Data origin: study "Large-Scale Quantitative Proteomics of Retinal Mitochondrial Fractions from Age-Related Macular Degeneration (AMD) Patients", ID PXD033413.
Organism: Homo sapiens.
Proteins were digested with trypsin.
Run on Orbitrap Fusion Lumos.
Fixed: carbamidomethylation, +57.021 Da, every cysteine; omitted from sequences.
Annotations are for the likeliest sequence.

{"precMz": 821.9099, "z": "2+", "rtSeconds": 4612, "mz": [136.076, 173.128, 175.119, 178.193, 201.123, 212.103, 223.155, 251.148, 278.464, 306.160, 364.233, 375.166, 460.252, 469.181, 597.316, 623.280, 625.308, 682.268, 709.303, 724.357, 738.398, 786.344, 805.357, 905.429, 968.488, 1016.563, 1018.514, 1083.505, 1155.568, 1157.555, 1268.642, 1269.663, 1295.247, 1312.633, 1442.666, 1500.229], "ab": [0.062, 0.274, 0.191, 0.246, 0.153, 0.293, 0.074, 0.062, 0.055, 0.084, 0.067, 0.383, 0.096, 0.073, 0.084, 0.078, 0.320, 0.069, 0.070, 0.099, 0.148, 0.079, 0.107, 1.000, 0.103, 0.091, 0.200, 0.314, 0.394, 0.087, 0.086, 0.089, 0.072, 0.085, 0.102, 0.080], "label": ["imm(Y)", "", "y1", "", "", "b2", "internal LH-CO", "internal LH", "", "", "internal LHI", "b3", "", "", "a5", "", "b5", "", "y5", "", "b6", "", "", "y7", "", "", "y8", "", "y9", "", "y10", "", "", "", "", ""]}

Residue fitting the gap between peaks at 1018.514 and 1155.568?
Spacing 137.054 -> histidine (H), residue mass 137.059.

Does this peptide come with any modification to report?
No, none to report.

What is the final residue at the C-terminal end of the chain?
That is arginine (R).

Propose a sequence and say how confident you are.
PNYLHIPVNCPYR
ID confidence: secure, 99%

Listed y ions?
y1, y5, y7, y8, y9 and y10.

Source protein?
Catalase (CAT, P04040), residues 368 to 380.

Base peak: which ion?
It is y7 at m/z 905.429: the last 7 residues (PVNCPYR), charge 1+.